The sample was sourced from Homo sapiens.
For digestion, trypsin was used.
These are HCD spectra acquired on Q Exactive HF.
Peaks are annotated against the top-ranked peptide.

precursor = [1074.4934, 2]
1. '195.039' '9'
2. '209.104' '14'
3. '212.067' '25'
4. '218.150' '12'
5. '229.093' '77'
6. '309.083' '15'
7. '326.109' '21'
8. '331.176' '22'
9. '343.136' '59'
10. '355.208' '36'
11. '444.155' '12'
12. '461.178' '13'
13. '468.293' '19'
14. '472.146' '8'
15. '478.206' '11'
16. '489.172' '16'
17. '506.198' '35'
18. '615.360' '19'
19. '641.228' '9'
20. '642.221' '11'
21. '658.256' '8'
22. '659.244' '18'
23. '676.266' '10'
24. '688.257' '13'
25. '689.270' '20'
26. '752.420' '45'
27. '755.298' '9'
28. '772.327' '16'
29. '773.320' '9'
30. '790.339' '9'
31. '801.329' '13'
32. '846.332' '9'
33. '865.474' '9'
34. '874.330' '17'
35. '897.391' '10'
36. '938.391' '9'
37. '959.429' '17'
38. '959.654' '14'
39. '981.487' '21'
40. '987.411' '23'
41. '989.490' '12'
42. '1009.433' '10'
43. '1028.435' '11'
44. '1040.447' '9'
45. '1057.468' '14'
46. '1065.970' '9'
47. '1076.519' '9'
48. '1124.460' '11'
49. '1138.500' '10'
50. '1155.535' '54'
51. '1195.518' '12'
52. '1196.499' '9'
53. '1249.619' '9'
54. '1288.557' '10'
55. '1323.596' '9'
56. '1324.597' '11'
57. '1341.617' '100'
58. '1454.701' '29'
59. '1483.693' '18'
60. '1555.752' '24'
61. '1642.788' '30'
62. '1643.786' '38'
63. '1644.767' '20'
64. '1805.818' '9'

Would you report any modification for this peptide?
Yes. What should be reported: propionamide on C9.

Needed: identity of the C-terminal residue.
Lysine, symbol K.

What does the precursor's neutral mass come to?
It comes to 2146.972 Da, via (m/z − 1.00728) × 2.

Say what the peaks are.
218.15 = y2 +AK | 355.21 = y3 +H | 468.29 = y4 +I | 615.36 = y5 +F | 752.42 = y6 +H | 981.49 = y8 +ND | 1155.54 = y9 +C[+71.0371] | 1341.62 = y10 +W | 1454.70 = y11 +I | 1555.75 = y12 +T | 1642.79 = y13 +S | 229.09 = b2 +NN | 343.14 = b3 +N | 506.20 = b4 +Y | 897.39 = b14 2+ | 1138.50 = y9-NH3 | 1323.60 = y10-H2O | 1324.60 = y10-NH3 | 212.07 = b2-NH3 | 326.11 = b3-NH3 | 489.17 = b4-NH3 | 676.27 = b6-H2O | 790.34 = b7-NH3 | 478.21 = a4 | 1065.97 = p-NH3 2+ | 209.10 = int. HA | 1643.79 = y13 isotope

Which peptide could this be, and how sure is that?
NNNYSTIWC[+71.0371]NDHFIHAK
Probability correct: 0.90
Next best: n/a

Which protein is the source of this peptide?
Pre-mRNA-splicing factor ATP-dependent RNA helicase PRP16 (DHX38, Q92620), residues 1020 to 1036.